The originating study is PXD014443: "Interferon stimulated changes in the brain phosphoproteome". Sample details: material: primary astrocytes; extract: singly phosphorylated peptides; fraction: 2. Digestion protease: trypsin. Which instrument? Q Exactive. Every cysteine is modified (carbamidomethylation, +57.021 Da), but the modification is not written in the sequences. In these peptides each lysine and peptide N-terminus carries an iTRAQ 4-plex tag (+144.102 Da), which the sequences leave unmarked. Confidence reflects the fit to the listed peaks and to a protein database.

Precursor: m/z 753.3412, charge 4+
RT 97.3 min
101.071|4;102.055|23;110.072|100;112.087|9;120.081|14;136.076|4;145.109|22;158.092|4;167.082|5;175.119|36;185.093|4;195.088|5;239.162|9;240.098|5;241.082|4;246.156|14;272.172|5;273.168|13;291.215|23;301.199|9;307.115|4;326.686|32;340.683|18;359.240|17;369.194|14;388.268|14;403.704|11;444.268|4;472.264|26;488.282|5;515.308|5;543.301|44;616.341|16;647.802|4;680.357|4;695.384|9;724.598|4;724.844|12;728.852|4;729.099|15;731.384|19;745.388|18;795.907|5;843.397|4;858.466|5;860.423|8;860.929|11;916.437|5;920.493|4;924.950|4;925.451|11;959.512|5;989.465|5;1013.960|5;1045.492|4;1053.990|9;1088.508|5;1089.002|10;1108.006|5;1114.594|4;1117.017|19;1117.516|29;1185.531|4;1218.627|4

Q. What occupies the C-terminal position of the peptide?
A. Arginine, R.

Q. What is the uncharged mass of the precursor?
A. Mass (neutral) 3009.336 Da, computed as (m/z − 1.00728) × 4.

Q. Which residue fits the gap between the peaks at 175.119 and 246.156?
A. It works out to 71.037, which fits alanine (A) (residue mass 71.037).

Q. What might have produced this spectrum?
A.
1. QAQAHGS[+79.9663]EEEEESRSATTLEQEIAR [99%]

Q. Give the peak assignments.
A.
| m/z | ion |
|---|---|
| 101.071 | Q immonium |
| 102.055 | E immonium |
| 110.072 | H immonium |
| 112.087 | R-NH3 immonium |
| 145.109 | intact tag |
| 158.092 | y1-NH3+ |
| 175.119 | y1+ |
| 195.088 | int(HG) |
| 246.156 | y2+ |
| 273.168 | b1+ |
| 340.683 | b5++ |
| 359.240 | y3+ |
| 369.194 | b6++ |
| 403.704 | b7-H3PO4++ |
| 444.268 | a3+ |
| 472.264 | b3+ |
| 488.282 | y4+ |
| 515.308 | a4+ |
| 543.301 | b4+ |
| 616.341 | y5+ |
| 680.357 | b5+ |
| 728.852 | parent-H3PO4++++ |
| 731.384 | y13++ |
| 745.388 | y6+ |
| 795.907 | y14++ |
| 858.466 | y7+ |
| 860.423 | y15++ |
| 860.929 | y15++ isotope |
| 916.437 | y16-NH3++ |
| 924.950 | y16++ |
| 959.512 | y8+ |
| 989.465 | y17++ |
| 1053.990 | y18++ |
| 1088.508 | y19-H3PO4++ |
| 1089.002 | y19-H3PO4++ isotope |
| 1117.017 | y20-H3PO4++ |
| 1117.516 | y20-H3PO4++ isotope |
| 1185.531 | y21-H3PO4++ |
| 1218.627 | y11+ |

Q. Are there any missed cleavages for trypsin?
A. Missed sites: 1, after R14.